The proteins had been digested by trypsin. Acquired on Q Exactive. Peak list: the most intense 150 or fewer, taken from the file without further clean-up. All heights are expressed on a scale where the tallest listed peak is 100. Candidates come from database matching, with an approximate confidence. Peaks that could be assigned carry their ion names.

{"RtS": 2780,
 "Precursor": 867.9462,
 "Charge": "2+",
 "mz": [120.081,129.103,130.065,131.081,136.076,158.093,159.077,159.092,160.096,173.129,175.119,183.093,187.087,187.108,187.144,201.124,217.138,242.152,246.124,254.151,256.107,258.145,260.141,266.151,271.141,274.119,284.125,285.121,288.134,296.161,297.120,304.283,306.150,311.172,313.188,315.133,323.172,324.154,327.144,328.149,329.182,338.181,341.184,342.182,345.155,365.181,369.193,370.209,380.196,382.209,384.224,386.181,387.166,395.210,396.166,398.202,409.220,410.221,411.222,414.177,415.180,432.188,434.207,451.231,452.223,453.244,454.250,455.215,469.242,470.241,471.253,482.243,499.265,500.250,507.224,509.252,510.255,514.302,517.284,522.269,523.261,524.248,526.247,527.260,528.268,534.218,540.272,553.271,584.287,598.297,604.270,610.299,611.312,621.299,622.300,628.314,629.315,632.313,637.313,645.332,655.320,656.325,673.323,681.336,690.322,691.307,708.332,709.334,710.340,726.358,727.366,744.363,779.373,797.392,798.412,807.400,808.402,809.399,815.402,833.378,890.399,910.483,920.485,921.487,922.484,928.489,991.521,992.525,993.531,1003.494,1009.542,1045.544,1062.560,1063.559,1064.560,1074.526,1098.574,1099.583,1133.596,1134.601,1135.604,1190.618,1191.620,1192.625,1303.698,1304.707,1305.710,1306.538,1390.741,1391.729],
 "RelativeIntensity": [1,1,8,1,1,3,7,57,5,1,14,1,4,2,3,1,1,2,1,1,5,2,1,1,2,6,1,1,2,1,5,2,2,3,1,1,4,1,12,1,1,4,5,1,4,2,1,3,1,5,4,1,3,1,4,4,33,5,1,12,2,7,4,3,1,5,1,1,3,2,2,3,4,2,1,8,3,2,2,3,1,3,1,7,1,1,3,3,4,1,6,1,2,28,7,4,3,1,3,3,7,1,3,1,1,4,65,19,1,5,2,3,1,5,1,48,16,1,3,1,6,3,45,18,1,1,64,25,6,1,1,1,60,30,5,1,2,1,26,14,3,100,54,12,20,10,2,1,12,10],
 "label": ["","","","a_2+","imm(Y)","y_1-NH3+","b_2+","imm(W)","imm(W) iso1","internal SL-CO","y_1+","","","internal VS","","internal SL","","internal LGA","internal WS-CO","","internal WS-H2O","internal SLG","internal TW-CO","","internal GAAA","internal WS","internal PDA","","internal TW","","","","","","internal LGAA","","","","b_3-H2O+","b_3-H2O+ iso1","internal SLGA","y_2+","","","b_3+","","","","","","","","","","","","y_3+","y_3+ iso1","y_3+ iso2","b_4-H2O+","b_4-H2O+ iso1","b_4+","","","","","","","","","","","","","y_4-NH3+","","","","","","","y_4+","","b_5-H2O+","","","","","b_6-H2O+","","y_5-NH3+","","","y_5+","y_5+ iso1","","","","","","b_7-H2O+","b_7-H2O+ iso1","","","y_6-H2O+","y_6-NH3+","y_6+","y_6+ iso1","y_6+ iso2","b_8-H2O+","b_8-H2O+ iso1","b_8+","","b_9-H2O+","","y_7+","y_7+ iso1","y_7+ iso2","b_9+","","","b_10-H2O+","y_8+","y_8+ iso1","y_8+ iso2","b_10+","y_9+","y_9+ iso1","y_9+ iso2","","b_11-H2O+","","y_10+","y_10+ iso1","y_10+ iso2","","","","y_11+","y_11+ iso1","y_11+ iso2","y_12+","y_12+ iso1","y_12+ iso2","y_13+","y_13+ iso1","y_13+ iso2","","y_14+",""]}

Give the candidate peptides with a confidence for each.
GTWSLGAAALVSPDAYR (prob. 99%)

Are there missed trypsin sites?
No missed cleavages.